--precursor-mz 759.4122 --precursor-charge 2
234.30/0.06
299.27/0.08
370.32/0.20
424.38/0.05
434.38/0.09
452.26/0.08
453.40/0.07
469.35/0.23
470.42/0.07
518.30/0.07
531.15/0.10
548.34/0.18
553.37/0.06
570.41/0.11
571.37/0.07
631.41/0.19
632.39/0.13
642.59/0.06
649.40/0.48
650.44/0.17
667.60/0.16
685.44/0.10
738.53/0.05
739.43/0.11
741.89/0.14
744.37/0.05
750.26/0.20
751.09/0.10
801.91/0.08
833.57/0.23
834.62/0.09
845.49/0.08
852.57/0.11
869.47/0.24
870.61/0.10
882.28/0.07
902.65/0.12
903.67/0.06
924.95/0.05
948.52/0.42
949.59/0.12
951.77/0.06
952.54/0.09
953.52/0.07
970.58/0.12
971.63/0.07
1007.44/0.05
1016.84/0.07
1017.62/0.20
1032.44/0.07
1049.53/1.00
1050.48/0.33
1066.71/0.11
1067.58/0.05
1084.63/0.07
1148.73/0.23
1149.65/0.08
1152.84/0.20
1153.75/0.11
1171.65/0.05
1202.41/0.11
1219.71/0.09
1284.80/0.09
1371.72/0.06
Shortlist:
#1 ALNAVTDAITNSLSK (0.99)
Modified residues: none; Theoretical neutral mass: 1516.8097 Da; Precursor error: +0.1 ppm; Intensity explained: 71%; Backbone bonds with an ion: 12 of 14; Neutral mass: 1516.810 Da
Identified fragments:
234.30/0.06 = y2+
299.27/0.08 = b3+
370.32/0.20 = b4+
424.38/0.05 = ?
434.38/0.09 = y4+
452.26/0.08 = b5-NH3+
453.40/0.07 = ?
469.35/0.23 = b5+
470.42/0.07 = b5+ isotope
518.30/0.07 = ?
531.15/0.10 = ?
548.34/0.18 = y5+
553.37/0.06 = b6-NH3+
570.41/0.11 = b6+
571.37/0.07 = ?
631.41/0.19 = y6-H2O+
632.39/0.13 = ?
642.59/0.06 = ?
649.40/0.48 = y6+
650.44/0.17 = y6+ isotope
667.60/0.16 = y13++
685.44/0.10 = b7+
738.53/0.05 = b8-H2O+
739.43/0.11 = b8-NH3+
741.89/0.14 = ?
744.37/0.05 = ?
750.26/0.20 = ?
751.09/0.10 = ?
801.91/0.08 = ?
833.57/0.23 = y8+
834.62/0.09 = y8+ isotope
845.49/0.08 = ?
852.57/0.11 = b9-NH3+
869.47/0.24 = b9+
870.61/0.10 = b9+ isotope
882.28/0.07 = ?
902.65/0.12 = ?
903.67/0.06 = ?
924.95/0.05 = ?
948.52/0.42 = y9+
949.59/0.12 = y9+ isotope
951.77/0.06 = ?
952.54/0.09 = b10-H2O+
953.52/0.07 = ?
970.58/0.12 = b10+
971.63/0.07 = b10+ isotope
1007.44/0.05 = ?
1016.84/0.07 = ?
1017.62/0.20 = ?
1032.44/0.07 = ?
1049.53/1.00 = y10+
1050.48/0.33 = y10+ isotope
1066.71/0.11 = b11-H2O+
1067.58/0.05 = ?
1084.63/0.07 = b11+
1148.73/0.23 = y11+
1149.65/0.08 = y11+ isotope
1152.84/0.20 = ?
1153.75/0.11 = ?
1171.65/0.05 = b12+
1202.41/0.11 = ?
1219.71/0.09 = y12+
1284.80/0.09 = b13+
1371.72/0.06 = b14+

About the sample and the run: Species in the dataset: Bathymodiolus thermophilus and Bathymodiolus azoricus. Experimental condition: material: gill tissue. The peptides come from proteins digested with trypsin. Fragment tolerance: 0.5 m/z.